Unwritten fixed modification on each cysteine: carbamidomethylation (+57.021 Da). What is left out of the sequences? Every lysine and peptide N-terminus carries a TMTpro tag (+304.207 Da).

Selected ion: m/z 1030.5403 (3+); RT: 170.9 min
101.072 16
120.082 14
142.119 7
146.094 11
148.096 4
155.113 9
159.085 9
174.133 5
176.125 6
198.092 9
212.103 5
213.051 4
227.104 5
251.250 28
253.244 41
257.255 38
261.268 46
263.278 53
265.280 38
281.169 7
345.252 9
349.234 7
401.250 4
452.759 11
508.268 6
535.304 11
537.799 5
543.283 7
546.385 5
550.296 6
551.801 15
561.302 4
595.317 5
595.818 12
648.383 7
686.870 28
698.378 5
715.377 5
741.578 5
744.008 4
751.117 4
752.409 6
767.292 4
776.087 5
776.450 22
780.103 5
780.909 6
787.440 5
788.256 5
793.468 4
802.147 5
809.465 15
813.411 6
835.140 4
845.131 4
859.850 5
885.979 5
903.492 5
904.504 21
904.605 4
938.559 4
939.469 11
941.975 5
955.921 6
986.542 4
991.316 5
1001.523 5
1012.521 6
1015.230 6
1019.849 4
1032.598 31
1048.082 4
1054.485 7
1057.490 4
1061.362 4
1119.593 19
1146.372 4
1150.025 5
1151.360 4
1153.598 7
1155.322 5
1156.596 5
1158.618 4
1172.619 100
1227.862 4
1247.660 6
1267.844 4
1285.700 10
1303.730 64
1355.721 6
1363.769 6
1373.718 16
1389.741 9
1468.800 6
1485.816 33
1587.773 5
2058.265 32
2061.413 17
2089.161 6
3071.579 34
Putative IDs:
* TEIQQQSALSLLNGTFDFQNDFLR - probable, 90%
PTMs: only the fixed ones | Elemental formula: C131[13C]7H214N34[15N]2O44 | Calculated mass: 3088.5790 Da | Error: +6.5 ppm | Matched intensity: 31% | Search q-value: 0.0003 | Taxon: Cricetulus griseus | Order not shown by the fragments: T1-E2, Q6-S7, A8-L9, S10-F16, F18-N20, D21-R24
Fragment ions:
y4 550.296
y7 939.469
y8 1054.485
b2 535.304
b3 648.383
b4 776.450
b5 904.504
b7 1119.593
b9 1303.730
y16-17^2+ 941.975
b8-18 1172.619
b9-18 1285.700
b10-17 1373.718
b11-18 1485.816
Imm-Q 101.072
Imm-F 120.082

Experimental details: The sample analysed here came from Cricetulus griseus. Digestion was done with trypsin. Data acquired on timsTOF Pro.